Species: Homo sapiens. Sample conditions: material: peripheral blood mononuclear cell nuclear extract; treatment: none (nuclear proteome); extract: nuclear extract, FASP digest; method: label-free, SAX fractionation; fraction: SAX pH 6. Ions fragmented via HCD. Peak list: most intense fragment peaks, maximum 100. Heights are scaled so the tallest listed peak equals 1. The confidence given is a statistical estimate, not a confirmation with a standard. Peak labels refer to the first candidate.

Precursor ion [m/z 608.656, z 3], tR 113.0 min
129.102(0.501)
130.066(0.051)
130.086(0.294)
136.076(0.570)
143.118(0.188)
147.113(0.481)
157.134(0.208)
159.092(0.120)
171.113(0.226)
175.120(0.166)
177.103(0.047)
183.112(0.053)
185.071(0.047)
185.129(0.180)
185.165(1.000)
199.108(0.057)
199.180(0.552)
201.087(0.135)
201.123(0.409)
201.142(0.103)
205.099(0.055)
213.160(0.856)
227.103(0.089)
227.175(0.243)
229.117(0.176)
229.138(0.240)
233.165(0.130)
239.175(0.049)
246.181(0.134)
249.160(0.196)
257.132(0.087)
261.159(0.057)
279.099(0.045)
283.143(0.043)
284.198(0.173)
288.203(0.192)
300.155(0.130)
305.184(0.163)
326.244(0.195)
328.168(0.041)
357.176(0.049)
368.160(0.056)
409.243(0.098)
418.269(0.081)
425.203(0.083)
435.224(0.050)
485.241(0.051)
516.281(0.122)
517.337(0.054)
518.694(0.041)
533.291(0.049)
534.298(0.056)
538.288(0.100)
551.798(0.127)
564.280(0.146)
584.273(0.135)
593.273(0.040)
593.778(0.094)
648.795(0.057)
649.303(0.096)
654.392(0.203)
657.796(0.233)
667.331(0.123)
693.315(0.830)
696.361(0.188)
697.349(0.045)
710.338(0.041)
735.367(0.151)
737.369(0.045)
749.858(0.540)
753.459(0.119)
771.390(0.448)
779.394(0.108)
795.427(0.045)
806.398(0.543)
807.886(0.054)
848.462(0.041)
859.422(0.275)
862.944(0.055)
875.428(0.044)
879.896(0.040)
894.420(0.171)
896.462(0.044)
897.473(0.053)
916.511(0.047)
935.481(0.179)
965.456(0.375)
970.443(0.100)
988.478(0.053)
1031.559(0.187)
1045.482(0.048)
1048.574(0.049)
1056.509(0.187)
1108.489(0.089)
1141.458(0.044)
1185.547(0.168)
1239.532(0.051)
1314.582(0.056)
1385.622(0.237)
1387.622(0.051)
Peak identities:
| m/z | ion |
|---|---|
| 147.113 | y1 |
| 246.181 | y2 |
| 409.243 | y3 |
| 538.288 | y4 |
| 667.331 | y5 |
| 795.427 | y6 |
| 896.462 | y7 |
| 1056.509 | y8 |
| 1185.547 | y9 |
| 593.273 | y9 2+ |
| 1314.582 | y10 |
| 657.796 | y10 2+ |
| 1385.622 | y11 |
| 693.315 | y11 2+ |
| 749.858 | y12 2+ |
| 806.398 | y13 2+ |
| 862.944 | y14 2+ |
| 213.160 | b2 |
| 326.244 | b3 |
| 129.102 | y1-H2O |
| 130.086 | y1-NH3 |
| 584.273 | y9-H2O 2+ |
| 648.795 | y10-H2O 2+ |
| 185.165 | a2 |
| 199.180 | int LL-CO |
| 201.087 | int AE |
| 227.175 | int LL |
| 136.076 | imm(Y) |
Proposed sequence: VLLIAEEC[+57.0215]TKEEYVK (99%)
Modified residues: carbamidomethylation on C8; Elemental formula: C81H134N18O27S; Theoretical neutral mass: 1822.9387 Da; Explained intensity: 51%; Bonds covered: 14 of 14; Precursor neutral mass: 1822.946 Da; Order not shown by the fragments: none
Another precursor seems to contribute: LADYVHSLGLK (2+), giving b2 185.129, b3 300.155, y5 517.337, y6 654.392, y7 753.459